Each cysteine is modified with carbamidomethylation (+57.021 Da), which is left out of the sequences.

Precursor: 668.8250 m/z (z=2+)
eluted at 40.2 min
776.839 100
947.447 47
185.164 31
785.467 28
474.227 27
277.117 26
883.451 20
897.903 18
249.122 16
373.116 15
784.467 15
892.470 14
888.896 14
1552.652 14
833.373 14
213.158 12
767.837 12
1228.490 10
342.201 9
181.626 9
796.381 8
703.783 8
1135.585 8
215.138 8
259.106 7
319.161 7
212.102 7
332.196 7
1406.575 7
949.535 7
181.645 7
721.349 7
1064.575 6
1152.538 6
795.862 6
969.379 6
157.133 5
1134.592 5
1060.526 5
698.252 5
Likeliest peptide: EFLPELNEAM[Oxidation]K, probability 70%
Assignments:
776.839 100 "n/a"
947.447 47 "y8"
185.164 31 "n/a"
785.467 28 "n/a"
474.227 27 "y8++"
277.117 26 "b2"
883.451 20 "y8-CH4SO"
897.903 18 "n/a"
249.122 16 "a2"
373.116 15 "n/a"
784.467 15 "n/a"
892.470 14 "n/a"
888.896 14 "n/a"
1552.652 14 "n/a"
833.373 14 "y7-NH3"
213.158 12 "n/a"
767.837 12 "n/a"
1228.490 10 "n/a"
342.201 9 "n/a"
181.626 9 "n/a"
796.381 8 "n/a"
703.783 8 "n/a"
1135.585 8 "n/a"
215.138 8 "n/a"
259.106 7 "b2-H2O"
319.161 7 "n/a"
212.102 7 "n/a"
332.196 7 "n/a"
1406.575 7 "n/a"
949.535 7 "n/a"
181.645 7 "n/a"
721.349 7 "y6"
1064.575 6 "n/a"
1152.538 6 "n/a"
795.862 6 "n/a"
969.379 6 "n/a"
157.133 5 "n/a"
1134.592 5 "n/a"
1060.526 5 "y9"
698.252 5 "n/a"

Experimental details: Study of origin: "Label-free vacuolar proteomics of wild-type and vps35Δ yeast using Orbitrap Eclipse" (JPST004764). Biological source: Saccharomyces cerevisiae. The study asks which proteins, especially retromer cargoes, accumulate in the vacuole when the retromer subunit Vps35 is missing. Vacuoles were isolated from wild-type and vps35 deletion budding yeast grown to stationary phase and compared by label-free proteomics. Experimental condition: strain: BY4741; material: isolated vacuoles; genotype: wild type; time: stationary phase. Digestion protease: trypsin. Fragmentation was carried out by HCD, with Orbitrap Eclipse as the instrument.